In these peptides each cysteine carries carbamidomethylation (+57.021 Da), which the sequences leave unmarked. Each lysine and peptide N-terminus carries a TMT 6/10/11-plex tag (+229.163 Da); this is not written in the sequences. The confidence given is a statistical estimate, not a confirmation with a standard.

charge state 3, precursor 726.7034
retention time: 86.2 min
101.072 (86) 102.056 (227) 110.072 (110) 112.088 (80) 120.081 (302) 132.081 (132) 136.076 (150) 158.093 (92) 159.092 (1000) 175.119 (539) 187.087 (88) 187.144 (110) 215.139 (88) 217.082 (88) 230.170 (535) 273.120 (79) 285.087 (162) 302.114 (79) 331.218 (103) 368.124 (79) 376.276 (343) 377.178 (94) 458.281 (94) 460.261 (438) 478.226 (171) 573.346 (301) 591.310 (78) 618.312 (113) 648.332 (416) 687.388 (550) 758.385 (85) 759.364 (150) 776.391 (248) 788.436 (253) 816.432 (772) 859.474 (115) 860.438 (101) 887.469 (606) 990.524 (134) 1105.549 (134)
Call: TELNEAWDTLQGLTSDR, very high, 99%
Mods: only the fixed ones | Precursor mass error: +3.7 ppm | Intensity explained: 82% | Backbone bonds with an ion: 14 of 16 | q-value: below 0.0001 | Organism: Mus musculus | Observed mass: 2177.088 Da | Residues the ladder does not order: T9-L10, S15-D16
Annotated peaks: immonium Q at 101.072 | immonium E at 102.056 | immonium R-NH3 at 112.088 | y1-NH3 at 158.093 | immonium W at 159.092 | y1 at 175.119 | int TL-CO at 187.144 | int TL at 215.139 | int DT at 217.082 | cleaved tag at 230.170 | y2-NH3 at 273.120 | int WD at 302.114 | b1 at 331.218 | y3 at 377.178 | b2 at 460.261 | y4 at 478.226 | b3 at 573.346 | y5 at 591.310 | y6 at 648.332 | b4 at 687.388 | y7-H2O at 758.385 | y7-NH3 at 759.364 | y7 at 776.391 | a5 at 788.436 | b5 at 816.432 | a6 at 859.474 | b6 at 887.469 | y9 at 990.524 | y10 at 1105.549

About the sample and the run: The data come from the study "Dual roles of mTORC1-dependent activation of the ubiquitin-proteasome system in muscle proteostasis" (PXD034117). Sampled organism(s): Mus musculus. Sample conditions: material: skeletal muscle. For digestion, trypsin was used. The instrument used was Q Exactive HF.